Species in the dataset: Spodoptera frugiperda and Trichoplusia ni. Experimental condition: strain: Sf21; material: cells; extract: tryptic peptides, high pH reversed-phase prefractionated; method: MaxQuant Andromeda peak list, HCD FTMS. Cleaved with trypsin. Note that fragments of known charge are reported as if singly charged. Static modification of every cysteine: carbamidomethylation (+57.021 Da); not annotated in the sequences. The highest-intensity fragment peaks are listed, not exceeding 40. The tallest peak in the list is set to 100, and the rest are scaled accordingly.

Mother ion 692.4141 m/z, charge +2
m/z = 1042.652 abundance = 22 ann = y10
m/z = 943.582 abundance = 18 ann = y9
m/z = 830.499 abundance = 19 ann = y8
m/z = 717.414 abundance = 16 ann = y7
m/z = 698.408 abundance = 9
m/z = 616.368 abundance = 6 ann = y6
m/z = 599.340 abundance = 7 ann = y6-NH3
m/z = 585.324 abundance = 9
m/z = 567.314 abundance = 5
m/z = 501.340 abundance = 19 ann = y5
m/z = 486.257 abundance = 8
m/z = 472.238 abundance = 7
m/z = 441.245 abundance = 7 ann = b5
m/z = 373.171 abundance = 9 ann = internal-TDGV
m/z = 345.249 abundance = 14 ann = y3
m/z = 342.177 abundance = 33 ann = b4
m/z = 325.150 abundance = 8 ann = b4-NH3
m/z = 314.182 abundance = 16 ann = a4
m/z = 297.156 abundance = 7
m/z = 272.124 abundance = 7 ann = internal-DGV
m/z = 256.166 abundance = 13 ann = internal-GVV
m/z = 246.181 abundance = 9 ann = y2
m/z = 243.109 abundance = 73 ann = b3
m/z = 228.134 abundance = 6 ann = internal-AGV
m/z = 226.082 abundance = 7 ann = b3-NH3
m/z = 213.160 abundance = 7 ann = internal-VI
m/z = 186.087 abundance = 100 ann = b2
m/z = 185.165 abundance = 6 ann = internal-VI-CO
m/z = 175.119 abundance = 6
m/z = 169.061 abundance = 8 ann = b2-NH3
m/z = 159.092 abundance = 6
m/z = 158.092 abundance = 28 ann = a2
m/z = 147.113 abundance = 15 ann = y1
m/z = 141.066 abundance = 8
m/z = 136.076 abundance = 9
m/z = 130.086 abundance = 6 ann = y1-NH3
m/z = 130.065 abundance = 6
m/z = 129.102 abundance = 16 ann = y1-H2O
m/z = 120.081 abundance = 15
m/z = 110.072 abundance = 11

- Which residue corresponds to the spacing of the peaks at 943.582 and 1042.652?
  The gap amounts to 99.070; the matching residue is valine (V) at residue mass 99.068.

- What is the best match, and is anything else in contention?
  1. NAGVVILTDGVVVK: 0.99

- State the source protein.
  TEP1-F (LOC118278831, A0A9R0DS59, Spodoptera frugiperda), residues 629 to 642 (shared; other genes: 1).

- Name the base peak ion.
  The peak at m/z 186.087 is b2: the first 2 residues (NA), charge 1+.